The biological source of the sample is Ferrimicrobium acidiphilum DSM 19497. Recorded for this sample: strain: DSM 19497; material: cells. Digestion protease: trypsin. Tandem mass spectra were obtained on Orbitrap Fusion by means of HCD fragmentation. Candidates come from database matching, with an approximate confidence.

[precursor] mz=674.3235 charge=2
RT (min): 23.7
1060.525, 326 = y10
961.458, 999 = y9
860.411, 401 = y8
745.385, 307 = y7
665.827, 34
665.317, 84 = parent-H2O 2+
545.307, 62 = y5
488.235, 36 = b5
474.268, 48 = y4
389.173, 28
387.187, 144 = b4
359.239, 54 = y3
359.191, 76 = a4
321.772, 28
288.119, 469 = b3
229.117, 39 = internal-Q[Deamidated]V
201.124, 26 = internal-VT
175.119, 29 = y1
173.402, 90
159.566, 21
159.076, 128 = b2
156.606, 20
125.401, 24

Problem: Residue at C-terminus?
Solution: The residue is arginine (R).

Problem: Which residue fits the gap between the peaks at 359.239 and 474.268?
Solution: The observed gap, 115.029, agrees with the residue mass of aspartate (D), 115.027.

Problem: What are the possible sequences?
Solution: TGQ[Deamidated]VTDAEADAIR
Match probability: 0.99

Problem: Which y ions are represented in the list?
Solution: y1, y3, y4, y5, y7, y8, y9 and y10.

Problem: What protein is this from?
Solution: Uncharacterized protein (FEAC_07730, A0A0D8FWN4), residues 159 to 171.